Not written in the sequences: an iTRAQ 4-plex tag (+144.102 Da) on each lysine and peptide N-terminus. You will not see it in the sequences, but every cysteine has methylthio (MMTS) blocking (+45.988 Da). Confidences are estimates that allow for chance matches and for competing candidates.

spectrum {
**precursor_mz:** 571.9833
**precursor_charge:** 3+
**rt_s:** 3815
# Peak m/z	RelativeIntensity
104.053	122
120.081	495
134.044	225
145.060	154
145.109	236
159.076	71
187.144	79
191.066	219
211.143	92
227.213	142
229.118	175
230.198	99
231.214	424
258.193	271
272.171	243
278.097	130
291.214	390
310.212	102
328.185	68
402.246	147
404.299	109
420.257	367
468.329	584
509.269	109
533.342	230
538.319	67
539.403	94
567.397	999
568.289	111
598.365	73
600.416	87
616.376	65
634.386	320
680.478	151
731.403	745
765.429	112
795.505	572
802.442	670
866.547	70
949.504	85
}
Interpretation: LLSSADAFMTIEK
Assignment confidence: 0.99
Modified residues: only the fixed ones; Formula: C71[13C]6H128N16[15N]2O23S; Calculated monoisotopic mass: 1712.9262 Da; Precursor mass error: +1.1 ppm; Explained intensity: 47%; Bond coverage: 9 of 12; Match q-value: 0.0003; Precursor neutral mass: 1712.928 Da; Order not shown by the fragments: L2-A5
Annotation: y1 (291.214); y2 (420.257); y3 (533.342); y4 (634.386); y5 (765.429); b1 (258.193); b5 (616.376); b6 (731.403); b7 (802.442); b8 (949.504); y2-H2O (402.246); b5-H2O (598.365); a1 (230.198); internal-SA (159.076); imm. M (104.053); imm. F (120.081); cleaved tag (145.109)

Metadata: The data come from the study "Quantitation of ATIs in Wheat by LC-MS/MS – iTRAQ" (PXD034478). Species in the dataset: Triticum aestivum and Triticum turgidum subsp. durum. Sample details: material: wholemeal flour (grain); extract: total extractable protein (50% 1-propanol, Tris-HCl, DTT), tryptic peptides; itraq mix: control cultivar (114, 116) and ATI-silenced line (115, 117). Digestion: trypsin. Which instrument? Q Exactive HF.